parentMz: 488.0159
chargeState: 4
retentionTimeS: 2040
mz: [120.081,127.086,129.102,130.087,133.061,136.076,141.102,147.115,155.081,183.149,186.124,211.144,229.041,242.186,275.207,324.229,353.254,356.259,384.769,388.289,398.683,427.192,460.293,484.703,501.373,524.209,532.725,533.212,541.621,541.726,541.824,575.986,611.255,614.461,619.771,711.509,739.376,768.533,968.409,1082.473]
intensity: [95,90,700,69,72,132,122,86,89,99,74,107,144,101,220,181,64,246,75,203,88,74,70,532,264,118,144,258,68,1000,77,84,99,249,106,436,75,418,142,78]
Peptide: (cam)-KHNEETGDNVGPLIIKK, probability 80%; K(cam)HNEETGDNVGPLIIKK, probability 5%; anything else, probability 15%
Source protein: CDGSH iron-sulfur domain-containing protein 1 (CISD1, Q9NZ45) | Residues: 89-105 | Neutral mass: 1948.034 Da
Annotation for the first candidate:
- internal-GP-CO, 127.086
- y1-H2O, 129.102
- y1-NH3, 130.087
- y1, 147.115
- internal-GP, 155.081
- internal-PL-CO, 183.149
- b1, 186.124
- internal-PL, 211.144
- internal-IK, 242.186
- y2, 275.207
- internal-PLI, 324.229
- y6^2, 356.259
- y7^2, 384.769
- y3, 388.289
- b6^2, 398.683
- b7^2, 427.192
- b8^2, 484.703
- y4, 501.373
- b9-H2O^2, 532.725
- b9-NH3^2, 533.212
- b9^2, 541.726
- b11-NH3^2, 611.255
- y5, 614.461
- b11^2, 619.771
- y6, 711.509
- y7, 768.533
- b8, 968.409

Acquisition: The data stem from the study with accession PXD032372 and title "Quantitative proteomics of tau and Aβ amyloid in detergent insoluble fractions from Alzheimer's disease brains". The specimen is from Homo sapiens. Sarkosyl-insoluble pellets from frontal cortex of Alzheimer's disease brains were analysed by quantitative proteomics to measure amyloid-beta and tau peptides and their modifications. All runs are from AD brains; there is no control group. Experimental condition: material: frontal cortex; clinical group: Alzheimer's disease. The proteins were cleaved with Lys-N. Acquisition details: instrument Orbitrap Eclipse, fragmentation HCD.